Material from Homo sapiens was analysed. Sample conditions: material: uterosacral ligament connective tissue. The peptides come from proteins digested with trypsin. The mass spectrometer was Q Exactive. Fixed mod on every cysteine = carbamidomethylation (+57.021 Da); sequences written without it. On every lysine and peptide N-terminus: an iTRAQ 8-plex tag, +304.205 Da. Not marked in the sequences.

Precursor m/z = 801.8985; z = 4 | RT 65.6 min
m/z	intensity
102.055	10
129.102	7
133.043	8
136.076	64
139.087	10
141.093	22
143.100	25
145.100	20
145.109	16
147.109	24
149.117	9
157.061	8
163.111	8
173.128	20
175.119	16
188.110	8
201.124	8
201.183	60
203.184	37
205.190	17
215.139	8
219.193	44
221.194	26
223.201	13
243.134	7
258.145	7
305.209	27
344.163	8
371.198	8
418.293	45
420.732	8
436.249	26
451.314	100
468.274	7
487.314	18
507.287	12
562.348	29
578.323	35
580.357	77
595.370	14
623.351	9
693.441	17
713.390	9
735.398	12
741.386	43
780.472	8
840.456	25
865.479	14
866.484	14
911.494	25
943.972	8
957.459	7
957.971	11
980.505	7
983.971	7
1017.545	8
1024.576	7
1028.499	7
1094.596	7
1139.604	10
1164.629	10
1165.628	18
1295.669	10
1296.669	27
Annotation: 451.31: y1+, 580.36: y2+, 136.08: Y immonium, 418.29: b1+, 741.39: b3+, 578.32: b2+, 562.35: y2-H2O+, 1296.67: y10-H2O+, 305.21: intact tag, 911.49: b5+, 840.46: b4+, 173.13: int(SL-CO), 1165.63: y9-H2O+, 693.44: y3+, 1139.60: b7+, 102.06: E immonium, 713.39: a3+, 780.47: y4+, 201.12: int(SL), 133.04: C(cam) immonium, 215.14: int(LE-CO), 1024.58: b6+, 1094.60: y8-H2O+, 243.13: int(LE)
Best candidate: LCYVALDFEQEM[+15.9949]AMAASSSSLEK
Confidence in the match: 50%
Alternatives: LCYVALDFEQEMAM[+15.9949]AASSSSLEK [45%]
The doubt is over which residue is modified.
Protein match: POTE ankyrin domain family member I (POTEI, P0CG38); Protein positions: 916-938; Protein's organism: Homo sapiens; Measured neutral mass: 3203.565 Da
Looks chimeric with: MALDIEIATYR, 2+, precursor 800.44. Ions: 175.12: y1+, 507.29: b2+, 623.35: y5+, 735.40: b4+, 865.48: y7+, 980.51: y8+